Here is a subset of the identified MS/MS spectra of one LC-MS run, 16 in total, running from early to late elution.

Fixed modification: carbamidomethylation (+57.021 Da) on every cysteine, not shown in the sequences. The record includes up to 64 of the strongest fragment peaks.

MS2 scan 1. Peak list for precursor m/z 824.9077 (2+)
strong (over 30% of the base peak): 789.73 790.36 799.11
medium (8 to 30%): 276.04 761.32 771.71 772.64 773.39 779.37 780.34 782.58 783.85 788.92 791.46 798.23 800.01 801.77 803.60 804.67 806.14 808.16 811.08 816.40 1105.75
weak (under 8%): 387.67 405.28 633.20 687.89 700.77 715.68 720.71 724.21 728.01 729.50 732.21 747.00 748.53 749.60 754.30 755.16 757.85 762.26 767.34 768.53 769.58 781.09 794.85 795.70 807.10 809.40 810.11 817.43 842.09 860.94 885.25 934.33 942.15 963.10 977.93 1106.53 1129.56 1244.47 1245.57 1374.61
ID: CNPLLFDLRDETR
Reliability: 0.90
Mods: only the fixed ones
Backbone bonds with an ion: 5 of 12
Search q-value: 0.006
Interpreted peaks: y2 = 276.04, y3 = 405.28, y6 = 789.73, b9 = 1129.56, b10 = 1244.47, b10 isotope = 1245.57, y11 = 1374.61

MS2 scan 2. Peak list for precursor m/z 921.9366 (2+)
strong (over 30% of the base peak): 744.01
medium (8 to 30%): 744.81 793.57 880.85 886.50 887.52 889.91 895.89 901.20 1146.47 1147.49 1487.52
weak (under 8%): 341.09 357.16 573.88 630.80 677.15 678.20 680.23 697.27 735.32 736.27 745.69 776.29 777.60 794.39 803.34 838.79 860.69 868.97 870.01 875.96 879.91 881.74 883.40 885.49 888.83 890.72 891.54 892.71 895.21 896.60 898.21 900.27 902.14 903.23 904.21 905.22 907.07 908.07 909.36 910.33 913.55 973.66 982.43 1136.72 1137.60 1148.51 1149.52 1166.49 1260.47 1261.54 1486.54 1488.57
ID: WAVPENPCLVNECVR
Reliability: 0.99
Mods: only the fixed ones
Backbone bonds with an ion: 5 of 14
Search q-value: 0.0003
Interpreted peaks: b3 = 357.16, y10 2+ = 630.80, y5 = 677.15, y5 isotope = 678.20, b6-NH3 = 680.23, b6 = 697.27, y12 2+ = 744.01, y13 2+ = 793.57, y9 = 1146.47, y9 isotope = 1147.49, b10 = 1166.49, y10 = 1260.47, y12 = 1486.54, y12 isotope = 1487.52

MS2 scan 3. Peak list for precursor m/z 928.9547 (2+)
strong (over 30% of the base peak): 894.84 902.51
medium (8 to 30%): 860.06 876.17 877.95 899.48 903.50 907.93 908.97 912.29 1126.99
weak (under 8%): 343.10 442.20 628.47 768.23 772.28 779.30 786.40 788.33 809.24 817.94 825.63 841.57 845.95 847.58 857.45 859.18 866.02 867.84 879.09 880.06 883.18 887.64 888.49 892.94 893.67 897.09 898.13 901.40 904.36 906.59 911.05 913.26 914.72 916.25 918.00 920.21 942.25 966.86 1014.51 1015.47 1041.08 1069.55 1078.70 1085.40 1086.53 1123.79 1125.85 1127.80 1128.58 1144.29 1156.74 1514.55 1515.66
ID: SPDGPSCAALLCSVVPAR
Reliability: 0.85
Mods: only the fixed ones
Backbone bonds with an ion: 8 of 17
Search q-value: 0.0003
Interpreted peaks: y3 = 343.10, y4 = 442.20, y6 = 628.47, b8 = 772.28, y15 2+ = 779.30, y7 = 788.33, y8 = 901.40, y9 = 1014.51, b11 = 1069.55, y10 = 1085.40, y10 isotope = 1086.53, b15 = 1514.55, b15 isotope = 1515.66

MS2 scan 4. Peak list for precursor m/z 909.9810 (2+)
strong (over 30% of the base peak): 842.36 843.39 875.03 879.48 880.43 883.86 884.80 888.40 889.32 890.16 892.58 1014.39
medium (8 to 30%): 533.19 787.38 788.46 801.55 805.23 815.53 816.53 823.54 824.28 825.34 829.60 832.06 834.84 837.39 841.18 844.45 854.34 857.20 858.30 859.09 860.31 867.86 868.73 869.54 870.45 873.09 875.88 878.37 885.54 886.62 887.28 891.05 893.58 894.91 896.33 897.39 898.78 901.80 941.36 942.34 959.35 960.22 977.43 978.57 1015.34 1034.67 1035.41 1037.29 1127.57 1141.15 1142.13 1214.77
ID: SIQEFSLTAPLVAESAR
Reliability: 0.90
Mods: none
Backbone bonds with an ion: 5 of 16
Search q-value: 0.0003
Interpreted peaks: y5 = 533.19, b7-H2O = 787.38, b7 = 805.23, y8 = 842.36, y8 isotope = 843.39, b8-H2O = 888.40, b9-H2O = 959.35, b9-H2O isotope = 960.22, b9 = 977.43, b9 isotope = 978.57, y10 = 1014.39, y10 isotope = 1015.34, y11 = 1127.57, y12 = 1214.77

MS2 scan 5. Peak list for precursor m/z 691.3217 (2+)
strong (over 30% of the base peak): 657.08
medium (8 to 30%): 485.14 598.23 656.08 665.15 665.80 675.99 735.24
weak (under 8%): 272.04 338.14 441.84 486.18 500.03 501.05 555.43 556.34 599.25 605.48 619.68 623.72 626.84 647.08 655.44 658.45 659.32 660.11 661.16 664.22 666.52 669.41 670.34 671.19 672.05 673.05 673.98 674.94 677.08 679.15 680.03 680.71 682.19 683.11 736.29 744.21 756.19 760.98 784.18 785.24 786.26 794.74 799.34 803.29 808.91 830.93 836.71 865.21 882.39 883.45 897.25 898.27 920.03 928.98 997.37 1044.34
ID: (pyro)-QCLDFHLFYR
Reliability: 0.99
Mods: cyclisation to pyroglutamate on the N-terminus
Backbone bonds with an ion: 7 of 9
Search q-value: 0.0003
Interpreted peaks: b2 = 272.04, y2 = 338.14, y3 = 485.14, y3 isotope = 486.18, b4 = 500.03, y4 = 598.23, y4 isotope = 599.25, b5 = 647.08, y5 = 735.24, y5 isotope = 736.29, a6 = 756.19, b6 = 784.18, b6 isotope = 785.24, y6 = 882.39, y6 isotope = 883.45, b7 = 897.25, b7 isotope = 898.27, y7 = 997.37, b8 = 1044.34

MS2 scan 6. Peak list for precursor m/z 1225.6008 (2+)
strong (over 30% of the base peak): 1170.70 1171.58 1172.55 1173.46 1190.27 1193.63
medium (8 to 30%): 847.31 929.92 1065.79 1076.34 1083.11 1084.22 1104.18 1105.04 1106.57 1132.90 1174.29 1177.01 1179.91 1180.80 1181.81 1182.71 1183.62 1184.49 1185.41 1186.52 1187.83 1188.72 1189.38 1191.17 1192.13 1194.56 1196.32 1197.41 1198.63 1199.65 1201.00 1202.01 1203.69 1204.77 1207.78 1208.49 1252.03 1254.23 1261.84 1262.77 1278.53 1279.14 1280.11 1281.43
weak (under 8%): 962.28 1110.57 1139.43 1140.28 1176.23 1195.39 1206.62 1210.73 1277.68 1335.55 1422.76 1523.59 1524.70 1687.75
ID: GYVSLEDYTSFLIDKESENIK
Reliability: 0.90
Mods: none
Backbone bonds with an ion: 4 of 20
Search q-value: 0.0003
Interpreted peaks: y7 = 847.31, y8 = 962.28, y11 = 1335.55, y12 = 1422.76

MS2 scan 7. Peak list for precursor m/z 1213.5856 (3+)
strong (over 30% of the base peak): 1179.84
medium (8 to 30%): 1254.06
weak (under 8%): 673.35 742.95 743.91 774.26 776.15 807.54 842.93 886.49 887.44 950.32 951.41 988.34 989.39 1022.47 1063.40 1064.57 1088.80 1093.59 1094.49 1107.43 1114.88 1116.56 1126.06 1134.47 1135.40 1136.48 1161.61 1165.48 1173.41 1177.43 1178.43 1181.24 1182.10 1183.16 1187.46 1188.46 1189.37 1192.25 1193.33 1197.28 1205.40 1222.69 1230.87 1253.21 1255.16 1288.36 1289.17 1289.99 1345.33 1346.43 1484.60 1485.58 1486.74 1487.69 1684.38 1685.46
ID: VVWSDSFEIAAPSDSYLSAEPGQDVTLTCQLPR
Reliability: 0.90
Mods: only the fixed ones
Backbone bonds with an ion: 8 of 32
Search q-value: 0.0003
Interpreted peaks: y13 2+ = 742.95, y6 = 774.26, y14 2+ = 807.54, y7 = 887.44, b8 = 950.32, b8 isotope = 951.41, y8 = 988.34, y8 isotope = 989.39, b9 = 1063.40, b10 = 1134.47, b11-H2O = 1187.46, b11-H2O isotope = 1188.46, y23 2+ = 1253.21, y13 = 1484.60, y13 isotope = 1485.58

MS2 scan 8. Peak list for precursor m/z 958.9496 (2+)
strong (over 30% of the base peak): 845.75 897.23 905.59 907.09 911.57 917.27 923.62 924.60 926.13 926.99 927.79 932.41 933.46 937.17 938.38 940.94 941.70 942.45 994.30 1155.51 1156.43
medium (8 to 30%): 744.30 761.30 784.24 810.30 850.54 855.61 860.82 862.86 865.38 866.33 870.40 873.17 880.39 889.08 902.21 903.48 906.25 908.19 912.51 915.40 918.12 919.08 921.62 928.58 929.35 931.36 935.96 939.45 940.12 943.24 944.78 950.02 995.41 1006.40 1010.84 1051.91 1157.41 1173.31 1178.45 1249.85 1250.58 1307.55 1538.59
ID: ALYDFEALEEDELGFR
Reliability: 0.90
Mods: none
Backbone bonds with an ion: 6 of 15
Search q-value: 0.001
Interpreted peaks: b7 = 810.30, y7 = 865.38, y15 2+ or b8 = 923.62, parent-H2O 2+ = 950.02, y8 = 994.30, y8 isotope = 995.41, y10 = 1178.45, y11 = 1307.55, b13 = 1538.59

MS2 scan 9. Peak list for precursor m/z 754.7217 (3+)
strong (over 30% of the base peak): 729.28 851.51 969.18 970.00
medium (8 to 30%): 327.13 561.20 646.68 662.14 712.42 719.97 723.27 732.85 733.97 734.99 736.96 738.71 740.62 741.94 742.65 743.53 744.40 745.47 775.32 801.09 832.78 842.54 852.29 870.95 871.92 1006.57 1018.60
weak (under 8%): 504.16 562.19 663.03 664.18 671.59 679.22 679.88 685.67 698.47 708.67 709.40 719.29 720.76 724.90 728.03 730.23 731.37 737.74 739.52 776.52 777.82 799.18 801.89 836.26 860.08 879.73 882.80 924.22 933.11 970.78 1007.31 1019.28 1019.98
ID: AGLSLQQAQEGWFALTGSELR
Reliability: 0.90
Mods: none
Backbone bonds with an ion: 5 of 20
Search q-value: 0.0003
Interpreted peaks: y4 = 504.16, y5 = 561.20, y5 isotope = 562.19, y6 = 662.14, b7 = 698.47, b14 2+ = 744.40, y7 = 775.32, b15 2+ = 801.09, b16-H2O 2+ = 842.54, b16 2+ = 851.51, b17-H2O 2+ = 870.95

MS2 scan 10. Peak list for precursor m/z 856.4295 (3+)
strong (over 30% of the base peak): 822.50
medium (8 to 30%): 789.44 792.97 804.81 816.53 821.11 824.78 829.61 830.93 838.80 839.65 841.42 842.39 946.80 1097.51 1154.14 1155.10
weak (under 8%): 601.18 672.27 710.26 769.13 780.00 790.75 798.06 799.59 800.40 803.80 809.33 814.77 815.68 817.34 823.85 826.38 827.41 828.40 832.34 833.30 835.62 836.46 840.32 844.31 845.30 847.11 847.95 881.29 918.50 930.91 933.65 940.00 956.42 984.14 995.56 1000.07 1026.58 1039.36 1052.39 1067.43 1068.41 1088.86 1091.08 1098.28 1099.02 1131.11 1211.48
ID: LFVQLAGDDM(ox)EVSATELMNILNK
Reliability: 0.85
Next best: LFVQLAGDDMEVSATELM(ox)NILNK - 0.05
The fragments leave the site open.
Mods: oxidation on M10
Backbone bonds with an ion: 4 of 22
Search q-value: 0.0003
Interpreted peaks (best match): b6 = 672.27, y14 2+ = 804.81, a8 = 816.53, b8 = 844.31, b20 2+ = 1097.51, y21 2+ or b21 2+ = 1154.14

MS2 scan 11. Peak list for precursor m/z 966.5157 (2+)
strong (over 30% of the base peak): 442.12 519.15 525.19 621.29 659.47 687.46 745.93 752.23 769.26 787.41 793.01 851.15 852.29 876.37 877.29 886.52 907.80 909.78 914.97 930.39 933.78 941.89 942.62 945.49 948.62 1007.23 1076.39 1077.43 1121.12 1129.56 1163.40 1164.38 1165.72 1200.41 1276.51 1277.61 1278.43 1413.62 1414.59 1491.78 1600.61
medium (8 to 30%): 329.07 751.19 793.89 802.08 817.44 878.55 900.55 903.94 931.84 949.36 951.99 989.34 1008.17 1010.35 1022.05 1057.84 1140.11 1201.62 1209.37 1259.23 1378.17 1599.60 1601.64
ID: NDVLTLLSSINKDWWK
Reliability: 0.99
Mods: none
Backbone bonds with an ion: 9 of 15
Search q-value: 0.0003
Interpreted peaks: b3 = 329.07, b4 = 442.12, y3 = 519.15, b5-H2O = 525.19, y12 2+ = 745.93, b7-H2O = 751.19, b7 = 769.26, y6 = 876.37, y15-H2O 2+ = 900.55, y7 = 989.34, y8 = 1076.39, y8 isotope = 1077.43, y9 = 1163.40, y10 = 1276.51, y10 isotope = 1277.61, b13 = 1413.62, b13 isotope = 1414.59, b14 = 1599.60

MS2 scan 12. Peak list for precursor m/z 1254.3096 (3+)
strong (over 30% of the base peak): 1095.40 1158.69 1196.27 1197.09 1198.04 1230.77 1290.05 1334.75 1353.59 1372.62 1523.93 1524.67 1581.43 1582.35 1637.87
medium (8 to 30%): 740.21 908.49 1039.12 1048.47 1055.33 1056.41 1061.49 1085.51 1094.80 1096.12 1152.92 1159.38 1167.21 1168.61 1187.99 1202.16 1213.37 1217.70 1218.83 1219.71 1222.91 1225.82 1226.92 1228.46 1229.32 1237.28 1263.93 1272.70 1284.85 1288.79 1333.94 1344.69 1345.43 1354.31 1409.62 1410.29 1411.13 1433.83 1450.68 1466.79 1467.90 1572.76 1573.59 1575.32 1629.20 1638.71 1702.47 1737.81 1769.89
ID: SSIAELNNNIQSVSDTSSVTFQYLTLLKDMWKK
Reliability: 0.90
Mods: none
Backbone bonds with an ion: 8 of 32
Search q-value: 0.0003
Interpreted peaks: b10 = 1056.41, y8 = 1061.49, y18 2+ = 1095.40, y30 3+ = 1158.69, y20 2+ = 1196.27, y23 2+ = 1353.59, y24 2+ = 1409.62, y25 2+ = 1466.79, y26 2+ = 1523.93, b15 = 1572.76, b15 isotope = 1573.59, y30 2+ = 1737.81

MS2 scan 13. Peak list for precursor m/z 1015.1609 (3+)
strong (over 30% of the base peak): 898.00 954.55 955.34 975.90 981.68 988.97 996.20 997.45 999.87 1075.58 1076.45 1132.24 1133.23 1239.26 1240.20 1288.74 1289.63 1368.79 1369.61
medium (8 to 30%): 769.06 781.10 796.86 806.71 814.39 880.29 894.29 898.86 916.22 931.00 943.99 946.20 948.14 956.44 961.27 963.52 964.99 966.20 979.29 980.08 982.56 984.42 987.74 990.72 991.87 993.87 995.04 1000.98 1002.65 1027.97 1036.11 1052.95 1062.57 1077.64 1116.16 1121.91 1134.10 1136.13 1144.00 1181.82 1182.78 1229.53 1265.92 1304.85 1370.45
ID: FCCVDVLEILPYLSCLTASDQDRLR
Reliability: 0.90
Mods: only the fixed ones
Backbone bonds with an ion: 8 of 24
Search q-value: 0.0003
Interpreted peaks: b7 = 894.29, y15 2+ = 898.00, y16 2+ = 954.55, y18 2+ = 1075.58, y19 2+ = 1132.24, y20 2+ = 1181.82, y21 2+ = 1239.26, y22 2+ = 1288.74, y23 2+ = 1368.79

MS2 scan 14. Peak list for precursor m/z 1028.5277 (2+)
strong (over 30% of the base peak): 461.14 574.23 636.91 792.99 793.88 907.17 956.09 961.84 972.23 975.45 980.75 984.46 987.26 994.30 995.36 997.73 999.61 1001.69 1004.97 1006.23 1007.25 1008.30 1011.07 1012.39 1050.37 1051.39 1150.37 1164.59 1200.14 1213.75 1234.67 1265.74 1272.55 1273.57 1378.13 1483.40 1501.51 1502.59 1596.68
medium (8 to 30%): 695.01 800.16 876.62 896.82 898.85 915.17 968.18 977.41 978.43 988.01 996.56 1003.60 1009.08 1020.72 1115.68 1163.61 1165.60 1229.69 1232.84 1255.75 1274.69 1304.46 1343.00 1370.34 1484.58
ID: EDFLSSDVLDTFILSVQK
Reliability: 0.90
Mods: none
Backbone bonds with an ion: 4 of 17
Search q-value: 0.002
Interpreted peaks: y4 = 461.14, y5 = 574.23, b9 = 1006.23, y9 = 1050.37, y10 = 1163.61

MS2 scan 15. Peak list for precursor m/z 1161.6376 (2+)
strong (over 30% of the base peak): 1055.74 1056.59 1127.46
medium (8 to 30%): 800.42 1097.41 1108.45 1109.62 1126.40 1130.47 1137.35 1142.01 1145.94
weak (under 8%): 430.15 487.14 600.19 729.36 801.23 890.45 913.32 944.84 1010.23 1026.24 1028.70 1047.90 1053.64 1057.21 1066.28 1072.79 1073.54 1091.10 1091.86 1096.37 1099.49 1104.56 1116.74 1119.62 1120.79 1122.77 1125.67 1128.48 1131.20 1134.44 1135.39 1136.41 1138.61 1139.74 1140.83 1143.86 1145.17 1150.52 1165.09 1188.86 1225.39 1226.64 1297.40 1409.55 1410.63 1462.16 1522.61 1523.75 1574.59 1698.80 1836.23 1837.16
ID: VIPGAAEGSSDLAQLLAELGGVVR
Reliability: 0.90
Mods: none
Backbone bonds with an ion: 8 of 23
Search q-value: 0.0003
Interpreted peaks: y4 = 430.15, y5 = 487.14, y6 = 600.19, y7 = 729.36, y8 = 800.42, y8 isotope = 801.23, y9 = 913.32, y22 2+ = 1055.74, b12 = 1097.41, b13-H2O = 1150.52, b15 = 1409.55, b15 isotope = 1410.63, y15-NH3 = 1523.75

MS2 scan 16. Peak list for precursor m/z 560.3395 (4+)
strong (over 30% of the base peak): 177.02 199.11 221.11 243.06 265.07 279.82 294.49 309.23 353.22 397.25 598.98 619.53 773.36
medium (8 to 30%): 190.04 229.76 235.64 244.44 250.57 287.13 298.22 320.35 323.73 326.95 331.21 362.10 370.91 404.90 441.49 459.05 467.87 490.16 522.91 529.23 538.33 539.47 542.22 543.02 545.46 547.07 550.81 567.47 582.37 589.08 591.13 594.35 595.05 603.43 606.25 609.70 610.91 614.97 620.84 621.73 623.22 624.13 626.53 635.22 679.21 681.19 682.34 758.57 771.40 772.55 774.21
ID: VVELLAEGIPAHVIQLGKPVR
Reliability: 0.90
Mods: none
Backbone bonds with an ion: 3 of 20
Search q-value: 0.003
Interpreted peaks: b2 = 199.11, y3-H2O = 353.22, b11 2+ = 547.07, y11 2+ = 609.70

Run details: Protease for the digest: trypsin. Precursor fragmentation: CID. MS2 resolution: low (0.5 m/z tolerance).